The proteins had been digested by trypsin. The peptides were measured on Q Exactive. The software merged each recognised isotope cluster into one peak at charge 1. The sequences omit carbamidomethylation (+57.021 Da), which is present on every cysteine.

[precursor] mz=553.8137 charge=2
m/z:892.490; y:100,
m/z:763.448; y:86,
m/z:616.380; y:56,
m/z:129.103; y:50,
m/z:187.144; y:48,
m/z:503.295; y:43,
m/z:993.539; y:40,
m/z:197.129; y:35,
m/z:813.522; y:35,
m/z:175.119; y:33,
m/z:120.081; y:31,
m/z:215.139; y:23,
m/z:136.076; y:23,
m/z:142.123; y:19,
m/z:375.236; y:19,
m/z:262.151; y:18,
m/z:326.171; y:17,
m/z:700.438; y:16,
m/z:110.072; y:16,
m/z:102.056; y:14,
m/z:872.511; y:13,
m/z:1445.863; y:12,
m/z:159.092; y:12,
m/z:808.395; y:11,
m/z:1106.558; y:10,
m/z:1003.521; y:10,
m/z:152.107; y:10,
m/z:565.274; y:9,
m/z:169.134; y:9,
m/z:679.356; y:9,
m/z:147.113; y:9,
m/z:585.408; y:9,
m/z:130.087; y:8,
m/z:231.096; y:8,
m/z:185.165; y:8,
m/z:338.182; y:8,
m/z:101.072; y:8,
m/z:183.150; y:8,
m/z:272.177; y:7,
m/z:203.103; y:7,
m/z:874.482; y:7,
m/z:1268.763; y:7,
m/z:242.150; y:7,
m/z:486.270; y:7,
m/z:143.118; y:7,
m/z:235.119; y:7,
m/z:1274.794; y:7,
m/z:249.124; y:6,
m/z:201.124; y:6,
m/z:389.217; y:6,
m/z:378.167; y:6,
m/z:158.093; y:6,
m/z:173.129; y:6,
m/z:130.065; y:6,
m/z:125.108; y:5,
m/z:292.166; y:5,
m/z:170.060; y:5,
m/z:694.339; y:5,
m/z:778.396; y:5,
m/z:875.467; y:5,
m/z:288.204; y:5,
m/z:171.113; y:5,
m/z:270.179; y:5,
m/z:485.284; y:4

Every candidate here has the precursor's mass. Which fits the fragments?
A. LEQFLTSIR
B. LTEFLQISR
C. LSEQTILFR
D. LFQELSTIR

B.

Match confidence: 0.99
Fragment ions:
mz,ion
101.07,imm Q
102.06,imm E
120.08,imm F
158.09,y1-NH3
173.13,IS-CO internal
175.12,y1
187.14,a2
197.13,b2-H2O
201.12,IS internal
203.10,TE-CO internal
215.14,b2
231.10,TE internal
242.15,LQ internal
262.15,y2
326.17,b3-H2O
375.24,y3
378.17,TEF internal
389.22,FLQ internal
485.28,y4-H2O
486.27,y4-NH3
503.30,y4
616.38,y5
763.45,y6
874.48,y7-H2O
875.47,y7-NH3
892.49,y7
993.54,y8